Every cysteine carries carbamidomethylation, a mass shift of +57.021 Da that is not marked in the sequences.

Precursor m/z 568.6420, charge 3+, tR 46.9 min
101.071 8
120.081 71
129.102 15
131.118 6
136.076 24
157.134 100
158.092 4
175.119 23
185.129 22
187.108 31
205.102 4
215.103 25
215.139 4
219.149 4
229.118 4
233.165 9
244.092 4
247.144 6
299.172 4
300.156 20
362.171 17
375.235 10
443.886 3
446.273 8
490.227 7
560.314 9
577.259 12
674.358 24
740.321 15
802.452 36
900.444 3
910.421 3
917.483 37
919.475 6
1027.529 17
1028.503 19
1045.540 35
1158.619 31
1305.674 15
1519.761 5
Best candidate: AIDVFLQDKNNASLR - 0.99
Calculated monoisotopic mass: 1702.9002 Da
Precursor error: +2.3 ppm
Bond coverage: 12 of 14
Annotation: 175.119 y1 +R, 375.235 y3 +SL, 446.273 y4 +A, 560.314 y5 +N, 674.358 y6 +N, 802.452 y7 +K, 917.483 y8 +D, 1045.540 y9 +Q, 1158.619 y10 +L, 1305.674 y11 +F, 185.129 b2 +AI, 300.156 b3 +D, 158.092 y1-NH3, 900.444 y8-NH3, 1027.529 y9-H2O, 1028.503 y9-NH3, 157.134 a2, 187.108 internal-DV-CO, 215.103 internal-DV, 219.149 internal-VF-CO, 229.118 internal-ID, 244.092 internal-QD, 247.144 internal-VF, 362.171 internal-DVF, 101.071 imm(Q), 120.081 imm(F)

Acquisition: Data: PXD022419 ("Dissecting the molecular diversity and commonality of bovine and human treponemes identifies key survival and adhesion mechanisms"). The sample: material: cell pellet. Digestion was done with trypsin. Spectra were acquired on Q Exactive.